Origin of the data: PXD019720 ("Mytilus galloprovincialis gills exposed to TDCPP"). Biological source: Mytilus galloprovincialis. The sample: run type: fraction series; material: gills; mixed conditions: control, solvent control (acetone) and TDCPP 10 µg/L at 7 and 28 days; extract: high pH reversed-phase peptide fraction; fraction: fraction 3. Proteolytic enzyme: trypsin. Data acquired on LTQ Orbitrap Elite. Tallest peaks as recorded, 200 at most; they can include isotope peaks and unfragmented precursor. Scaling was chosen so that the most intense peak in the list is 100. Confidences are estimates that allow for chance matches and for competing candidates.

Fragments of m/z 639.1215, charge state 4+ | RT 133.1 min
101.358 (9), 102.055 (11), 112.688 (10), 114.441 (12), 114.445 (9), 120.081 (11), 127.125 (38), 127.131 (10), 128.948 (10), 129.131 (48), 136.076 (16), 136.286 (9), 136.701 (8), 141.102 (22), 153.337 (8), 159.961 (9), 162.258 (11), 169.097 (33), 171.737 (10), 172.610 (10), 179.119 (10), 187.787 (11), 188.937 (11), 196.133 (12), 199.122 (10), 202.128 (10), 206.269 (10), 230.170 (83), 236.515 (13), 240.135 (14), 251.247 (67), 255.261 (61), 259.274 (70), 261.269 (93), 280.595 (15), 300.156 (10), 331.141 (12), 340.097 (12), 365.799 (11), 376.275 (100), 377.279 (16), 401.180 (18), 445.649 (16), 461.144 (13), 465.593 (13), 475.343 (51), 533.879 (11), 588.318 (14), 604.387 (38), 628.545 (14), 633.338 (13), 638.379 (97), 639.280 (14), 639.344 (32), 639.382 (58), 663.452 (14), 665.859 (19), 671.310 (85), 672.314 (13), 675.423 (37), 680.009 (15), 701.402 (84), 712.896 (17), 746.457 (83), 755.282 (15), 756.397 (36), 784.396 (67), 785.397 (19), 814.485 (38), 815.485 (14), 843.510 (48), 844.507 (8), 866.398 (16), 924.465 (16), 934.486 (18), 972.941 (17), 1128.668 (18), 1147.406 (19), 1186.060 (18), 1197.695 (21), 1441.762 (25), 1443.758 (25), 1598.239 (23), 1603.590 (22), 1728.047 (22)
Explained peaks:
376.275,y1 +K[TMT6plex]
475.343,y2 +V
604.387,y3 +E
675.423,y4 +A
746.457,y5 +A
843.510,y6 +P
401.180,b3 +RED
671.310,b6 +VGN
784.396,b7 +L
756.397,a7
240.135,PAA internal
300.156,AEV internal
588.318,K[TMT6plex]DD internal
701.402,LK[TMT6plex]DD internal
102.055,imm E
230.170,tag ion
127.125,tag reporter
127.131,tag reporter
129.131,tag reporter
377.279,y1 M+1
672.314,b6 M+1
785.397,b7 M+1
844.507,y6 M+1
Interpretation: REDVGNLILK[TMT6plex]DDLPAAEVK[TMT6plex], 0.99
Elemental formula: C107[13C]8H195N27[15N]2O35 | Bond coverage: 9 of 18 | Precursor neutral mass: 2552.457 Da